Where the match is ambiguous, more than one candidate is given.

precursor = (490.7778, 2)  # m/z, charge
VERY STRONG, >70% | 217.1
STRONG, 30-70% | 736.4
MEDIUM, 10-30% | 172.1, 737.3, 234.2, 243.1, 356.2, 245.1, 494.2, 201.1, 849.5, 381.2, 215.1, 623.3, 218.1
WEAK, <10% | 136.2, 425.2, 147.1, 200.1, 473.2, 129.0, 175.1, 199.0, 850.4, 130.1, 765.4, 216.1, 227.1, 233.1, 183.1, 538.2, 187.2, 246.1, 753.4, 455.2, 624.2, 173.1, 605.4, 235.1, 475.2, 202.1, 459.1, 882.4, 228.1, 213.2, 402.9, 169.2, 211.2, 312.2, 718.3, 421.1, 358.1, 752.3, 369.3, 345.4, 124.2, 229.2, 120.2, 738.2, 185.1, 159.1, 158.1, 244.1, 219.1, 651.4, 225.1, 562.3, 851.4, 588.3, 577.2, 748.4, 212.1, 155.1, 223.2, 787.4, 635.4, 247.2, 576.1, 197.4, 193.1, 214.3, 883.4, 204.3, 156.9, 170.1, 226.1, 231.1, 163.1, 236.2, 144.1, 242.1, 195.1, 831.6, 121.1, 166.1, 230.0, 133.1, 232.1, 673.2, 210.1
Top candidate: MILELFSK, probability 0.90
Modified residues: none
Monoisotopic mass: 979.5412 Da
Backbone bonds with an ion: 7 of 7
Neutral mass: 979.541 Da
What each peak is: 120.2 [immonium F], 129.0 [y1-H2O], 147.1 [y1], 217.1 [a2], 227.1 [b2-H2O], 234.2 [y2], 245.1 [b2], 358.1 [b3], 381.2 [y3], 425.2 [y7++], 494.2 [y4], 605.4 [y5-H2O], 623.3 [y5], 624.2 [y5 isotope], 718.3 [y6-H2O], 736.4 [y6], 737.3 [y6 isotope], 849.5 [y7], 850.4 [y7 isotope]

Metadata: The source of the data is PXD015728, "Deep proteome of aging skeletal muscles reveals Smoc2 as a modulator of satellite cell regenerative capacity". Taxonomy: Homo sapiens. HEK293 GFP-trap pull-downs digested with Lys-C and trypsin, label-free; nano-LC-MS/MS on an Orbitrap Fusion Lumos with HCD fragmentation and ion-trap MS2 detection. Protein digestion was performed with trypsin. Instrument of acquisition: Orbitrap Fusion Lumos. MS2 resolution: low (0.5 m/z tolerance).